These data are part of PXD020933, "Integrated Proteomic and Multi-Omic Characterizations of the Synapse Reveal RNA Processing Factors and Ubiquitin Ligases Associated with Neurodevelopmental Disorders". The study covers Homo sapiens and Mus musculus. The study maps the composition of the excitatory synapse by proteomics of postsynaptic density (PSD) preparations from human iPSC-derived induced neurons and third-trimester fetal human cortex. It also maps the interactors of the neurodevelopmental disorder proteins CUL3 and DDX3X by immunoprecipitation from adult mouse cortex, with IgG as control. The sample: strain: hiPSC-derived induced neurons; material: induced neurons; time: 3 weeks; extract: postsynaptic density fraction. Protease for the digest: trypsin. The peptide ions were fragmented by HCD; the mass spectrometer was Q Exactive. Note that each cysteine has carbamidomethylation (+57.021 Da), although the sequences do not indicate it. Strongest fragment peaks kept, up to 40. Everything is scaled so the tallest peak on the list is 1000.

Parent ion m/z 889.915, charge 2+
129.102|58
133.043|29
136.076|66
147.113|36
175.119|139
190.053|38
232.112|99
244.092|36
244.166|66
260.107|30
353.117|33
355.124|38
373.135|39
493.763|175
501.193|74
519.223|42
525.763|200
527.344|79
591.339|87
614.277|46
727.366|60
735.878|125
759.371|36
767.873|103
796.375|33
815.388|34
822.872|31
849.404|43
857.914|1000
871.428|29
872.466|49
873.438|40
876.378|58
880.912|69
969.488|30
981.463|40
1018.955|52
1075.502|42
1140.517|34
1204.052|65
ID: (+42.01)-SDQQLDCALDLM(+15.99)RR (0.99)
PTMs: acetylation on the N-terminus and oxidation on M12
Elemental formula: C70H119N23O27S2
Calculated monoisotopic mass: 1777.8087 Da
Bonds covered: 7 of 13
Neutral mass: 1777.815 Da
Stretches of unproven order: S1-D2, C7-D10, L11-R13
Fragment annotation: 133.043 -> imm C(cam), 175.119 -> y_1, 355.124 -> b_3-H2O, 373.135 -> b_3, 493.763 -> y_8-CH4SO^2+, 501.193 -> b_4, 525.763 -> y_8^2+, 527.344 -> y_4-CH4SO, 591.339 -> y_4, 614.277 -> b_5, 735.878 -> y_12-CH4SO^2+, 767.873 -> y_12^2+, 857.914 -> prec-CH4SO^2+, 880.912 -> prec-H2O^2+